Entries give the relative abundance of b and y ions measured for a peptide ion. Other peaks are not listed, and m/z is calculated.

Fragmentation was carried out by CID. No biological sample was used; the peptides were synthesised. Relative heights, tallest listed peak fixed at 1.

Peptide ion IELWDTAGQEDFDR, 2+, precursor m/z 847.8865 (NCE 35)
1) (243.13,0.05) = b(2)
2) (290.15,0.03) = y(2)
3) (356.22,0.14) = b(3)
4) (437.21,0.10) = y(3)
5) (542.30,0.13) = b(4)
6) (552.24,0.17) = y(4)
7) (657.32,0.14) = b(5)
8) (670.28,0.10) = y(11)++
9) (681.28,0.28) = y(5)
10) (726.82,0.54) = y(12)++
11) (758.37,0.10) = b(6)
12) (791.34,0.06) = y(13)++
13) (809.34,0.16) = y(6)
14) (829.41,0.43) = b(7)
15) (866.36,1.00) = y(7)
16) (886.43,0.06) = b(8)
17) (937.40,0.47) = y(8)
18) (1014.49,0.13) = b(9)
19) (1038.45,0.50) = y(9)
20) (1143.53,0.10) = b(10)
21) (1153.48,0.74) = y(10)
22) (1258.56,0.06) = b(11)
23) (1339.55,0.36) = y(11)
24) (1405.63,0.03) = b(12)
25) (1452.64,0.14) = y(12)
26) (1520.65,0.05) = b(13)

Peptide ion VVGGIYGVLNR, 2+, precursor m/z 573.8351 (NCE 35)
1) (199.14,0.09) = b(2)
2) (256.17,0.02) = b(3)
3) (289.16,0.10) = y(2)
4) (313.19,0.05) = b(4)
5) (361.20,0.03) = y(6)++
6) (402.25,0.22) = y(3)
7) (426.27,0.29) = b(5)
8) (474.77,0.12) = y(9)++
9) (501.31,0.09) = y(4)
10) (524.30,0.07) = y(10)++
11) (558.34,0.41) = y(5)
12) (589.33,0.17) = b(6)
13) (646.36,0.08) = b(7)
14) (721.40,1.00) = y(6)
15) (745.42,0.14) = b(8)
16) (834.48,0.07) = y(7)
17) (858.51,0.08) = b(9)
18) (891.50,0.07) = y(8)
19) (948.53,0.89) = y(9)
20) (972.55,0.02) = b(10)
21) (1047.59,0.01) = y(10)

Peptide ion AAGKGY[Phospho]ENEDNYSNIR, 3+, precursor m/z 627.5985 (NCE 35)
1) (288.20,0.09) = y(2)
2) (326.67,0.02) = y(5)++
3) (328.20,0.03) = b(4)
4) (383.70,0.04) = y(6)++
5) (402.25,0.19) = y(3)
6) (436.17,0.14) = b(8)++
7) (441.21,0.04) = y(7)++
8) (489.28,1.00) = y(4)
9) (500.69,0.45) = b(9)++
10) (505.73,0.08) = y(8)++
11) (558.21,0.55) = b(10)++
12) (562.75,0.03) = y(9)++
13) (615.23,0.29) = b(11)++
14) (652.34,0.46) = y(5)
15) (696.76,0.57) = b(12)++
16) (740.27,0.07) = b(13)++
17) (748.79,0.02) = y(11)++
18) (757.29,0.09) = b(7)
19) (766.38,0.37) = y(6)
20) (777.30,0.02) = y(12)++
21) (797.30,0.07) = b(14)++
22) (853.84,0.14) = b(15)++
23) (869.86,0.08) = y(14)++
24) (871.33,0.13) = b(8)
25) (881.41,0.36) = y(7)
26) (905.38,0.01) = y(15)++
27) (1000.38,0.08) = b(9)
28) (1010.45,0.03) = y(8)
29) (1115.40,0.07) = b(10)
30) (1229.45,0.01) = b(11)

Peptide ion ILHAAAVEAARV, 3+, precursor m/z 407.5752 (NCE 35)
1) (118.09,0.02) = y(1)
2) (208.63,0.08) = y(4)++
3) (253.66,0.02) = b(5)++
4) (273.16,0.15) = y(5)++
5) (274.19,0.12) = y(2)
6) (289.18,0.02) = b(6)++
7) (322.69,0.17) = y(6)++
8) (338.71,0.51) = b(7)++
9) (345.22,0.48) = y(3)
10) (358.21,0.02) = y(7)++
11) (364.23,0.02) = b(3)
12) (416.26,1.00) = y(4)
13) (438.75,0.33) = b(9)++
14) (474.27,0.03) = b(10)++
15) (497.78,0.02) = y(10)++
16) (506.31,0.03) = b(5)
17) (545.30,0.78) = y(5)
18) (552.32,0.14) = b(11)++
19) (577.35,0.32) = b(6)
20) (676.41,0.40) = b(7)
21) (805.46,0.06) = b(8)

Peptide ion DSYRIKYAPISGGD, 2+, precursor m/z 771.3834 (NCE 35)
1) (335.12,0.11) = y(4)
2) (448.20,0.02) = y(5)
3) (522.23,0.14) = b(4)
4) (545.26,0.72) = y(6)
5) (547.79,0.02) = b(9)++
6) (588.82,0.03) = y(11)++
7) (604.33,0.22) = b(10)++
8) (616.29,0.34) = y(7)
9) (635.31,0.12) = b(5)
10) (647.84,0.18) = b(11)++
11) (670.35,0.06) = y(12)++
12) (676.35,0.09) = b(12)++
13) (704.86,0.12) = b(13)++
14) (713.87,0.97) = y(13)++
15) (763.41,0.22) = b(6)
16) (779.36,0.03) = y(8)
17) (907.45,0.10) = y(9)
18) (926.47,0.30) = b(7)
19) (997.51,1.00) = b(8)
20) (1020.54,0.07) = y(10)
21) (1094.56,0.03) = b(9)
22) (1176.64,0.01) = y(11)
23) (1207.65,0.14) = b(10)

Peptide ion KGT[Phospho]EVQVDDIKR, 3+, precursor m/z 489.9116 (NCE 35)
1) (175.12,0.14) = y(1)
2) (186.12,0.14) = b(2)
3) (208.65,0.40) = y(3)++
4) (266.17,0.33) = y(4)++
5) (298.13,0.02) = b(5)++
6) (303.21,0.27) = y(2)
7) (323.68,0.31) = y(5)++
8) (362.16,0.12) = b(6)++
9) (367.14,0.13) = b(3)
10) (373.21,0.31) = y(6)++
11) (411.69,0.04) = b(7)++
12) (416.30,0.21) = y(3)
13) (437.24,0.18) = y(7)++
14) (469.20,0.05) = b(8)++
15) (486.78,0.01) = y(8)++
16) (496.18,0.03) = b(4)
17) (531.32,0.41) = y(4)
18) (551.30,0.60) = y(9)++
19) (595.25,0.35) = b(5)
20) (641.81,0.01) = y(10)++
21) (646.35,1.00) = y(5)
22) (647.31,0.23) = b(11)++
23) (670.32,0.20) = y(11)++
24) (723.31,0.51) = b(6)
25) (745.42,0.52) = y(6)
26) (822.38,0.07) = b(7)
27) (873.48,0.04) = y(7)
28) (937.40,0.10) = b(8)
29) (972.55,0.01) = y(8)
30) (1052.43,0.09) = b(9)
31) (1165.51,0.02) = b(10)